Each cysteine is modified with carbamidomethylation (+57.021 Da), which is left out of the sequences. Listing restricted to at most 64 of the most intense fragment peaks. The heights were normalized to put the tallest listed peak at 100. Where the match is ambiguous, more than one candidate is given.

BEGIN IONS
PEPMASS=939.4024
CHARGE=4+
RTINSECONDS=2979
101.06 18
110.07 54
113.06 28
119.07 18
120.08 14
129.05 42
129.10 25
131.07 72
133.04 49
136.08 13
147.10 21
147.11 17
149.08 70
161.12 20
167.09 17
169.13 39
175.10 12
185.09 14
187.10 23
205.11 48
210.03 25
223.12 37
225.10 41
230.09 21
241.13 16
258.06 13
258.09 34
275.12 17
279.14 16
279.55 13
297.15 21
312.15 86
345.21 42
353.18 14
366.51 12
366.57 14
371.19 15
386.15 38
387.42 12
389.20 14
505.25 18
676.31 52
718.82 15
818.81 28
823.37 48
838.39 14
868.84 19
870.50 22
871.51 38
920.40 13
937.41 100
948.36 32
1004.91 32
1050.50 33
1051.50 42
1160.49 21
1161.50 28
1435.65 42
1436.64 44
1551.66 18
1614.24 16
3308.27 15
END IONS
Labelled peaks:
ion	m/z
y1+	147.11
y3+	345.21
y4+	505.25
y6+	676.31
y7+	823.37
y8+	937.41
y9+	1050.50
y12+	1435.65
b2+	225.10
b14++	818.81
b16++	948.36
b17++	1004.91
b20++	1160.49
y1-H2O+	129.10
y8-NH3+	920.40
int(PVD)	312.15
int(PCQ)	386.15
imm(H)	110.07
imm(F)	120.08
imm(C(cam))	133.04
imm(Y)	136.08
y9+ isotope	1051.50
Putative peptide: HSCTCQEGYRGDGQVCLPVDPCQINFGNCPTK
How sure: fairly confident
Molecular formula: C153H236N48O53S5
Theoretical neutral mass: 3753.5851 Da
Error: -1.2 ppm
Share of listed intensity explained: 47%
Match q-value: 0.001
Protein match: Stabilin-2 (STAB2, Q8WWQ8)
Position in protein: 260-291
Order taken from the database: H1-S2, C3-Q14, V15-C16, P18-D20, P21-Q23, G27-N28, P30-T31

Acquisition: Origin (species): Homo sapiens. Experimental condition: material: cultured cells incubated with human plasma; treatment: human plasma and biotin (TurboID proximity labeling); extract: streptavidin pull-down of biotinylated proteins. The protein sample was treated with trypsin for digestion. Acquired on Q Exactive with HCD.